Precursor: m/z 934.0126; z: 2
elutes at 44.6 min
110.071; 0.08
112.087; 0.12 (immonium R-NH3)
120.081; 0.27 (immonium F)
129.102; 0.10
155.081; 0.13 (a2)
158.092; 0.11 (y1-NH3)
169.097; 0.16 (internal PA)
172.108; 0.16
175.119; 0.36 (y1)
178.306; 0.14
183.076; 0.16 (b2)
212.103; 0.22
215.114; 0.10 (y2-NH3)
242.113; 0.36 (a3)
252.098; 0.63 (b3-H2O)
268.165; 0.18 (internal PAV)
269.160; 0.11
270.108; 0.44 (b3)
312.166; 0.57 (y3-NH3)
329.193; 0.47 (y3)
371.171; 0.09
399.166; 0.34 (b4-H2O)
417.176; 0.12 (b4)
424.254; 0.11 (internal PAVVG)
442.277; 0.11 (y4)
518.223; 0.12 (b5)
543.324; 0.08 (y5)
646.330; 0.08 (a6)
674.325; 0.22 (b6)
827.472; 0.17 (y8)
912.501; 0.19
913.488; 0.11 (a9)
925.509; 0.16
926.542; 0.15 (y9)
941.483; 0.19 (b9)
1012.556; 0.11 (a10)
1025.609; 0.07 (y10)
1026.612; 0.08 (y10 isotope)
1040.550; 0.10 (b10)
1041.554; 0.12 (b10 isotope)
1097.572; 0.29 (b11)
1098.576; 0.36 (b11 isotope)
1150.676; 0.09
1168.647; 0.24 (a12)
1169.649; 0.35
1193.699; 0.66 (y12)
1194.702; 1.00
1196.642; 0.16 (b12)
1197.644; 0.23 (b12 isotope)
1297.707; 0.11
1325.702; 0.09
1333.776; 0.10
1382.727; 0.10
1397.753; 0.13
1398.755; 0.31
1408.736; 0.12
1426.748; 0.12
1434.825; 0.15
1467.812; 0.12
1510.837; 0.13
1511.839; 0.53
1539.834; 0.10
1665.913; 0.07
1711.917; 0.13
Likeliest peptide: [Formyl]-GPSFTRPAVVGVQTLPGR, 90%
Modified residues: formylation on the N-terminus
Explained intensity: 62%
Backbone bonds with an ion: 14 of 17
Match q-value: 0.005
Neutral mass: 1866.011 Da
Residues the ladder does not order: G1-P2, P7-A8, P16-G17

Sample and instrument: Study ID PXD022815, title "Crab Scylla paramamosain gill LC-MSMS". The biological source of the sample is Scylla paramamosain. The enzyme used for digestion was trypsin. Instrument and fragmentation method: Orbitrap Fusion Lumos, HCD.